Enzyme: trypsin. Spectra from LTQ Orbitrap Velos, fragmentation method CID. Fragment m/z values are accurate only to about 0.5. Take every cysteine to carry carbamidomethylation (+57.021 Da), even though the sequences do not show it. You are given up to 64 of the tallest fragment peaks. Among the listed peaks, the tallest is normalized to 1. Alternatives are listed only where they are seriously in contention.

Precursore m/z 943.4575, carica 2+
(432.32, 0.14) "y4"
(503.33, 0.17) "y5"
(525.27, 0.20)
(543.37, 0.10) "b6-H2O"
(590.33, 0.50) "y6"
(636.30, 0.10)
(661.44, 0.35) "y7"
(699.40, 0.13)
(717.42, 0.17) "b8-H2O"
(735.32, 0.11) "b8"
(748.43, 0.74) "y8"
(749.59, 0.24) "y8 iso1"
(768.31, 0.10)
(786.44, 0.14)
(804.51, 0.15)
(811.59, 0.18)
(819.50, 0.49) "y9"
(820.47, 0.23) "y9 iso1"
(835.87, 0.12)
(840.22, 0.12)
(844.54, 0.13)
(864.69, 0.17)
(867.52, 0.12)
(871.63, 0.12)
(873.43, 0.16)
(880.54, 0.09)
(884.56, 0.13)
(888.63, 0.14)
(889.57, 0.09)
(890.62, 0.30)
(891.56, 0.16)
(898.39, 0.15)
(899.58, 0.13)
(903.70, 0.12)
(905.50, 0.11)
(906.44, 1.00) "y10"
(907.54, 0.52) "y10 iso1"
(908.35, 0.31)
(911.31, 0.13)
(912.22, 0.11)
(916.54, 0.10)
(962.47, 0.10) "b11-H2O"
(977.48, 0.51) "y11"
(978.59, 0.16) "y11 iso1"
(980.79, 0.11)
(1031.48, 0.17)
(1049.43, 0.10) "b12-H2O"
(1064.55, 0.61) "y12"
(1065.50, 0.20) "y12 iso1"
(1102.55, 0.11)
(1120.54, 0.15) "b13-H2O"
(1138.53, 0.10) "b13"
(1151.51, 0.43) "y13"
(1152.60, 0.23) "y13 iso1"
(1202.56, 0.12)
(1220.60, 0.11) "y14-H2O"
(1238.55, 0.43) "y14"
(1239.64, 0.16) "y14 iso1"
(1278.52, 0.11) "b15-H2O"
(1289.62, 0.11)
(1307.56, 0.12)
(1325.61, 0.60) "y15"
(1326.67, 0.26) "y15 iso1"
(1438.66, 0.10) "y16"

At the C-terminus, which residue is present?
Arginine, i.e. R.

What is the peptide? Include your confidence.
ATTSSLSSSSASASASASVAR (confidence 0.99)

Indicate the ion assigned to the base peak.
m/z 906.44 is y10: the last 10 residues (SASASASVAR), charge 1+.